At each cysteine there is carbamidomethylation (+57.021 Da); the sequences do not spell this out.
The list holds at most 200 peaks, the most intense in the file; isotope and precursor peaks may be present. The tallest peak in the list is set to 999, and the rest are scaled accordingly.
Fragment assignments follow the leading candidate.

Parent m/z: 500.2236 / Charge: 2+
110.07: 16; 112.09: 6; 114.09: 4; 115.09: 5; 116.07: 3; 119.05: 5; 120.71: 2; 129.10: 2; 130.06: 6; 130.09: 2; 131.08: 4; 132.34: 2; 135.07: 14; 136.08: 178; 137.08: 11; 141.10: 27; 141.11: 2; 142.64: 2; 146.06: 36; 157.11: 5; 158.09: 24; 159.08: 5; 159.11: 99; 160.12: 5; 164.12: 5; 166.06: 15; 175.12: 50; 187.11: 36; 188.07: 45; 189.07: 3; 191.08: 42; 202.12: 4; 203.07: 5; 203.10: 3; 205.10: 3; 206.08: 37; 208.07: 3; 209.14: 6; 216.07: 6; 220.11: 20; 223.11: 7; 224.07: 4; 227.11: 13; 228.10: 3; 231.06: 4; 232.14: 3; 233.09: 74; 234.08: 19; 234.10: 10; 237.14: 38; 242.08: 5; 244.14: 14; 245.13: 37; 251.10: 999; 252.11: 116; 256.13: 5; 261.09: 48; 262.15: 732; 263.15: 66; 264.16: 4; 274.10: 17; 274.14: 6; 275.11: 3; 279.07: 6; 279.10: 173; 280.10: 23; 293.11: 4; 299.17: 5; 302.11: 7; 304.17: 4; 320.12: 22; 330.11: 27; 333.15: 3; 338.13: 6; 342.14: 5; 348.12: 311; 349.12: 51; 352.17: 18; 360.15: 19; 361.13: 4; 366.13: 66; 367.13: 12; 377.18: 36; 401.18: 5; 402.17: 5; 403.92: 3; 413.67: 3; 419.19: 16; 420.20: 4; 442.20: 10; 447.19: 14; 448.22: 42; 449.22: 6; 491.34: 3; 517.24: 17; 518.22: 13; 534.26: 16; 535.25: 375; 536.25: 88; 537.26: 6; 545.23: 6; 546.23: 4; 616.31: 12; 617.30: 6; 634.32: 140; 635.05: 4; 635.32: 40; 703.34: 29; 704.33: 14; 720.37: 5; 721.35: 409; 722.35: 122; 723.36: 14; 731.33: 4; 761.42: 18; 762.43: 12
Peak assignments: y(1) = 175.12 | y(2) = 262.15 | y(3) = 377.18 | y(4) = 448.22 | y(5) = 535.25 | y(6) = 634.32 | y(7) = 721.35 | b(2) = 279.10 | b(3) = 366.13 | y(1)-H2O = 157.11 | y(1)-NH3 = 158.09 | y(2)-H2O = 244.14 | y(2)-NH3 = 245.13 | y(3)-NH3 = 360.15 | y(5)-H2O = 517.24 | y(5)-NH3 = 518.22 | y(6)-H2O = 616.31 | y(7)-H2O = 703.34 | y(7)-H2O 2+ = 352.17 | b(2)-H2O = 261.09 | b(3)-H2O = 348.12 | b(4)-H2O = 447.19 | a(2) = 251.10 | a(3) = 338.13 | int. SA-CO = 131.08 | int. SA = 159.08 | int. SV-CO = 159.11 | int. SV = 187.11 | int. N[+0.9840]S = 203.07 | int. SVS-H2O = 256.13 | int. SAN[+0.9840] = 274.10 | int. SVS = 274.14 | int. SAN[+0.9840]S = 361.13 | Imm-R-NH3 = 112.09 | Imm-Y = 136.08 | Imm-Y 13C = 137.08 | int. SV-CO 13C = 160.12 | a(2) 13C = 252.11 | y(2) 13C = 263.15 | y(2) 13C2 = 264.16 | int. SAN[+0.9840] 13C = 275.11 | b(2) 13C = 280.10 | b(3)-H2O 13C = 349.12 | b(3) 13C = 367.13 | y(4) 13C = 449.22 | y(5) 13C = 536.25 | y(5) 13C2 = 537.26 | y(6) 13C = 635.32 | y(7) 13C = 722.35 | y(7) 13C2 = 723.36
Rank 1: DYSVSAN[+0.9840]SR
Match confidence: very strong
Modified residues: deamidation on N7; Calculated monoisotopic mass: 998.4305 Da; Bonds covered: 7 of 8; Organism: Homo sapiens; Stretches of unproven order: D1-Y2

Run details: This one is from Homo sapiens. The protease used was trypsin. Fragmentation by HCD.